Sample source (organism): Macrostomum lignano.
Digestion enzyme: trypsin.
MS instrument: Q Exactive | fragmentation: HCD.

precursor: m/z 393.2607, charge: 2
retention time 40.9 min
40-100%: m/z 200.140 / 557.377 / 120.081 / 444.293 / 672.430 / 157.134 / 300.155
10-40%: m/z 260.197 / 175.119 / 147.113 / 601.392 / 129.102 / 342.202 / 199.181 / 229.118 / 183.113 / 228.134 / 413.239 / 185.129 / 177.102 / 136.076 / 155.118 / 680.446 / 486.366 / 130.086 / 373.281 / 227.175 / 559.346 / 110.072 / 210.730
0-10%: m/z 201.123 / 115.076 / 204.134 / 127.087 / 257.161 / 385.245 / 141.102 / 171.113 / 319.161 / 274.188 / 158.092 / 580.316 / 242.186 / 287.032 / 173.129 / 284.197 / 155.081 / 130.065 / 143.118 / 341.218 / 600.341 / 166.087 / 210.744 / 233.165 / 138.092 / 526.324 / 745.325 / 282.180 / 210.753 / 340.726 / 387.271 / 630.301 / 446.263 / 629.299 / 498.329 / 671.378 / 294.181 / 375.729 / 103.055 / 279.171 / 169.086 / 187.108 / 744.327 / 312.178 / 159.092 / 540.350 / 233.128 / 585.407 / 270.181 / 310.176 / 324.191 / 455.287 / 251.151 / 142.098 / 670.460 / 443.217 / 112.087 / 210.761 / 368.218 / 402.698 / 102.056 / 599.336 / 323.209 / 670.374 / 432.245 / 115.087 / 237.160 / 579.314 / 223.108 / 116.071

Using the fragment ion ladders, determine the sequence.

The neutral mass is 784.507 Da for the 2+ precursor at m/z 393.2607.

In the y series, reading runs from the C-terminus and begins at water plus a proton (19.018):
y1 147.113: +128.095 = K
y2 260.197: +113.084 = L/I
y3 373.281: +113.084 = L/I
y4 486.366: +113.085 = L/I
y5 601.392: +115.026 = D
y6 672.430: +71.038 = A
Subtracting the last y ion from MH+: 113.08 = L/I

The b ions, taken from the N-terminus, build up from a proton (1.007):
b2 185.129: +184.122 = a gap that may be A + L/I (this step gives no order)
b3 300.155: +115.026 = D
b4 413.239: +113.084 = L/I
b5 526.324: +113.085 = L/I
From: last b ion; to: whole peptide (MH+ - H2O); difference: 241.18 = a gap that may be K + L/I (this step gives no order)

Record: peptide LADLLLK, matched; mass 784.506 Da, calculated. Caveat: nothing in these steps tells L from I.

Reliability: 0.98
Identified fragments:
672.430	y6
157.134	a2
300.155	b3
260.197	y2
147.113	y1
601.392	y5
129.102	y1-H2O
342.202	internal DLL
413.239	b4
185.129	b2
486.366	y4
130.086	y1-NH3
373.281	y3
385.245	a4
242.186	y2-H2O
526.324	b5
498.329	a5
455.287	internal DLLL